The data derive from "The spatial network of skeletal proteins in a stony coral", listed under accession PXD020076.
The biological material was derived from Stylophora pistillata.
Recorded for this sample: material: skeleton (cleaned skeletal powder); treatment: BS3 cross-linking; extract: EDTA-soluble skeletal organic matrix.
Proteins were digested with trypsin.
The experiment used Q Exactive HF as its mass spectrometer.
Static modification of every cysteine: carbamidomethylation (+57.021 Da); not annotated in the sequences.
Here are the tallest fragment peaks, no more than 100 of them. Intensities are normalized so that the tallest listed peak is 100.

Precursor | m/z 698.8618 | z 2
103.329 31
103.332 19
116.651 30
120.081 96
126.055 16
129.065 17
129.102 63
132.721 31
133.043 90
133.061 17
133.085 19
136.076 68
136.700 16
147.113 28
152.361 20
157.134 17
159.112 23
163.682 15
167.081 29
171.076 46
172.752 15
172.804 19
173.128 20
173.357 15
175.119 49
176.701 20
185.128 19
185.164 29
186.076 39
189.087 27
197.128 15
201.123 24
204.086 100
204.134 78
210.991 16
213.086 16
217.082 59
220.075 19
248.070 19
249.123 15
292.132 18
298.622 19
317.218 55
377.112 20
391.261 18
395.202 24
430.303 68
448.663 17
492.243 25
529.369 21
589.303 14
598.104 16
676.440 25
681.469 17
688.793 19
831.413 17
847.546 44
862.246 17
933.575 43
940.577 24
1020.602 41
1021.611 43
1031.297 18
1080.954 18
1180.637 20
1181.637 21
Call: TDCSSGLFVILGK [very strong]
Modified residues: only the fixed ones
Elemental formula: C61H101N15O20S
Mass error: +1.6 ppm
Share of listed intensity explained: 40%
Backbone bonds with an ion: 9 of 12
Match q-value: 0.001
Annotated peaks:
147.113 → y1
204.134 → y2
317.218 → y3
430.303 → y4
529.369 → y5
676.440 → y6
933.575 → y9
1020.602 → y10
1180.637 → y11
217.082 → b2
377.112 → b3
129.102 → y1-H2O
189.087 → a2
120.081 → imm. F
133.043 → imm. C(cam)
1021.611 → y10 isotope
1181.637 → y11 isotope